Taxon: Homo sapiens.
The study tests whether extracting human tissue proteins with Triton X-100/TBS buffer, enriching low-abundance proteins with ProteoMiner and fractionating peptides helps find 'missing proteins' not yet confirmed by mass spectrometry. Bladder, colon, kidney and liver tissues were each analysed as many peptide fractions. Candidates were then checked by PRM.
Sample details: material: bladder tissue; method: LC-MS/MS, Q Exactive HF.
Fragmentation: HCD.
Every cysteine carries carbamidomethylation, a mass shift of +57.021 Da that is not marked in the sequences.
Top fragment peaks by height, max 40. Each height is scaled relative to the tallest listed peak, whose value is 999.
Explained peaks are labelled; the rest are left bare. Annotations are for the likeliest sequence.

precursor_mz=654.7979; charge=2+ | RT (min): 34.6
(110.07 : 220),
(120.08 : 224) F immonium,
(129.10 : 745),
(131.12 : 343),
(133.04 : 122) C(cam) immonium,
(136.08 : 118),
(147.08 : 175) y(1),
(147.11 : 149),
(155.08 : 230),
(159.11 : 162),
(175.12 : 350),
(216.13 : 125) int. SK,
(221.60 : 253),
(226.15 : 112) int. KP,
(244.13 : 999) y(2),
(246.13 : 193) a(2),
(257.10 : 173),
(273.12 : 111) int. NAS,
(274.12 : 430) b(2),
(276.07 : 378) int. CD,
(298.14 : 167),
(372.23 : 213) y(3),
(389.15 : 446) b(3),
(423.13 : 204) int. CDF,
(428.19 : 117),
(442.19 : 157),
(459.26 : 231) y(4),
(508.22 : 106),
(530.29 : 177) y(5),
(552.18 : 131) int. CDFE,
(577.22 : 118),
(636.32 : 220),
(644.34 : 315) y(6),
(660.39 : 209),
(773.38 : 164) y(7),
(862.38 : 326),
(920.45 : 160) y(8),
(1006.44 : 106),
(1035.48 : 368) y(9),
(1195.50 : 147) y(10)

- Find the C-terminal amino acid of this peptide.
  Glutamine, written Q.

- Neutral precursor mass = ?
  1307.581 Da, i.e. (m/z − 1.00728) × 2.

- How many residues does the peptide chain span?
  It contains 11 residues.

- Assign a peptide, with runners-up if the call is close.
  #1 ICDFENASKPQ [0.99]

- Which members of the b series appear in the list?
  b2 and b3.